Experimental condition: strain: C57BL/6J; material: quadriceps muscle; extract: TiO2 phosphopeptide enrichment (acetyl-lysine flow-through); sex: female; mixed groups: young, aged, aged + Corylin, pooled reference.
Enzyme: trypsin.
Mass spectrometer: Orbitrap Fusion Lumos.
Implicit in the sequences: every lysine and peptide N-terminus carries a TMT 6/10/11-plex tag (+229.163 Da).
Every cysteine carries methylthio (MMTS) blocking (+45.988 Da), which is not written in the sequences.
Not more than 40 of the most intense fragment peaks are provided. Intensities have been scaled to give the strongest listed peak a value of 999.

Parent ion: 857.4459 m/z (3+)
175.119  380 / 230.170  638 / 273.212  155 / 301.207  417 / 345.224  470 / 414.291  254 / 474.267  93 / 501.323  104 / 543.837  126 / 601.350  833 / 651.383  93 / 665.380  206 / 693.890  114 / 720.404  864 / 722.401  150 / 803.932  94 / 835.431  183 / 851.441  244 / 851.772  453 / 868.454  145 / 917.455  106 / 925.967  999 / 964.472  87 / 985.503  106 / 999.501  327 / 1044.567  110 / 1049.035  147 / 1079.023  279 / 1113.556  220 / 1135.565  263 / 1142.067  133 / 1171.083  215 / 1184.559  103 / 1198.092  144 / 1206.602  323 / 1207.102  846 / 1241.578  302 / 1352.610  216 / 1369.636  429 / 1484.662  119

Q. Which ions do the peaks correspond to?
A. {"175.119": "y1", "345.224": "y3", "474.267": "y4", "720.404": "y6", "835.431": "y7", "964.472": "y8", "1184.559": "y10", "1241.578": "y11", "1369.636": "y12", "1484.662": "y13", "1079.023": "y17^2", "1135.565": "y18^2", "301.207": "b1", "414.291": "b2", "501.323": "b3", "543.837": "b6^2", "601.350": "b7^2", "665.380": "b8^2", "693.890": "b9^2", "722.401": "b10^2", "803.932": "b11^2", "868.454": "b12^2", "925.967": "b13^2", "999.501": "b14^2", "1049.035": "b15^2", "1113.556": "b16^2", "1142.067": "b17^2", "1352.610": "y12-17", "917.455": "b13-17^2", "273.212": "a1", "851.441": "precursor-18^3", "851.772": "precursor-17^3", "230.170": "intact tag"}

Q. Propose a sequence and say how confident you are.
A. AISNNKDQGGYEDFVEGLR (prob. 0.99)